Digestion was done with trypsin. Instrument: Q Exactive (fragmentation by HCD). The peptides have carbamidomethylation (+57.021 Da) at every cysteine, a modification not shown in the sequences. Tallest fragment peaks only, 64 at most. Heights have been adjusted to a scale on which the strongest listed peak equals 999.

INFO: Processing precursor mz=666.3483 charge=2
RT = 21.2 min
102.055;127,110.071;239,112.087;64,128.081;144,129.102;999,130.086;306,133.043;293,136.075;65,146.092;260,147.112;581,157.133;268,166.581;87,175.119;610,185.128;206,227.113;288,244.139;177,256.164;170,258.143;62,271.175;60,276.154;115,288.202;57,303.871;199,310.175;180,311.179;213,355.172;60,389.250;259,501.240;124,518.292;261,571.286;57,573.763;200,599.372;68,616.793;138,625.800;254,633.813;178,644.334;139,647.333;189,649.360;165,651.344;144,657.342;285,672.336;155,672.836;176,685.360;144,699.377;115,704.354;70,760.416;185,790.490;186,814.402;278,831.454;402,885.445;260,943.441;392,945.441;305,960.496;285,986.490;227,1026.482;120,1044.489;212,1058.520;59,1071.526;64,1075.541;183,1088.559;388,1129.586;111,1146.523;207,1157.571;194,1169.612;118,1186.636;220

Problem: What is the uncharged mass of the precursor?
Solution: 1330.682 Da; that is (m/z − 1.00728) times 2.

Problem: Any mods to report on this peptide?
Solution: No modification to report.

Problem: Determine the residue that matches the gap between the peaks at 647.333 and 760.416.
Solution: The residue mass of leucine or isoleucine (L/I) is 113.084, which matches the gap of 113.083.

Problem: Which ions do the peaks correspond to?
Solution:
175.12 y1
288.20 y2
389.25 y3
518.29 y4
647.33 y5
760.42 y6
831.45 y7
960.50 y8
1088.56 y9
244.14 b2
501.24 b4
685.36 b6
814.40 b7
943.44 b8
1044.49 b9
1157.57 b10
271.18 y2-NH3
1071.53 y9-NH3
227.11 b2-NH3
355.17 b3-NH3
1026.48 b9-H2O
1129.59 a10
657.34 prec-H2O++
102.06 imm(E)
112.09 imm(R-NH3)

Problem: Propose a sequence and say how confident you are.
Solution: SRQEALEETLR
Probability: 0.99
Runners-up: -

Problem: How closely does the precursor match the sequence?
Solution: The error is -1.5 ppm relative to the theoretical m/z of 666.3493.

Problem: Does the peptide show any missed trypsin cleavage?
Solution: Yes, 1; the enzyme did not cut after R2.

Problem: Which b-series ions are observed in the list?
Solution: b2, b4, b6, b7, b8, b9 and b10.

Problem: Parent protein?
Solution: FERM domain-containing protein 4A (FRMD4A, Q9P2Q2), residues 393 to 403.